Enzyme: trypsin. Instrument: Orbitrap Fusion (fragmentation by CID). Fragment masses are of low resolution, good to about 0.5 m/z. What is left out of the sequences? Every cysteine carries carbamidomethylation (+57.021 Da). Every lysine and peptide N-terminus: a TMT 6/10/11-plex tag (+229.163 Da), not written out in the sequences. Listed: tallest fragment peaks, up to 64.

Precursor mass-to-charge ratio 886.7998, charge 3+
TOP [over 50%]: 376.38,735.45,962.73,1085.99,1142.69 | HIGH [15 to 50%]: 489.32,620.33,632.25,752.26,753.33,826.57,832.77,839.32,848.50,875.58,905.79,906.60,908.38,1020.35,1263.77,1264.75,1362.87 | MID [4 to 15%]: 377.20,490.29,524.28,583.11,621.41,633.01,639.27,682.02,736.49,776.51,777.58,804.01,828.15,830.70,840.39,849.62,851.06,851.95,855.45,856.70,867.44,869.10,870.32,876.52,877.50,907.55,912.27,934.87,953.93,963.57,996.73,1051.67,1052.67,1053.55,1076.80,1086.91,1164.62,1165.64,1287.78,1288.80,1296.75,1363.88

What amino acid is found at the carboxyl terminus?
The residue is lysine (K).

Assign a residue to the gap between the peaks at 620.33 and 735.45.
The gap is 115.12, which matches aspartate (D), residue mass 115.03.

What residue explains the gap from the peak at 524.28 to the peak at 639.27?
The spacing of 114.99 matches aspartate (D), whose residue mass is 115.03.

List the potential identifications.
MYDISPDLVVDEGFIDMLK 0.99

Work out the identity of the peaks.
* 376.38 = y1
* 377.20 = y1 isotope
* 489.32 = y2
* 490.29 = y2 isotope
* 524.28 = b2
* 620.33 = y3
* 632.25 = b9^2+
* 639.27 = b3
* 682.02 = b10^2+
* 735.45 = y4
* 736.49 = y4 isotope
* 752.26 = b4
* 753.33 = b4 isotope
* 804.01 = b12^2+
* 832.77 = b13^2+
* 839.32 = b5
* 840.39 = b5 isotope
* 848.50 = y5
* 849.62 = y5 isotope
* 905.79 = b14^2+
* 908.38 = a6
* 953.93 = y15^2+ or b15-H2O^2+
* 962.73 = b15^2+
* 1020.35 = b16^2+
* 1051.67 = b7
* 1052.67 = y7
* 1053.55 = y7 isotope
* 1085.99 = b17^2+
* 1164.62 = b8 or y8-NH3
* 1263.77 = b9
* 1264.75 = b9 isotope
* 1296.75 = y9
* 1362.87 = b10
* 1363.88 = b10 isotope

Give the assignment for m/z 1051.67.
The peak at m/z 1051.67 is the ion b7, which here means the first 7 residues (MYDISPD), charge 1+.

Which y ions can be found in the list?
y1, y2, y3, y4, y5, y7 and y9.

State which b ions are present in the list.
b2, b3, b4, b5, b7, b9, b10, b12, b13, b14, b15, b16 and b17.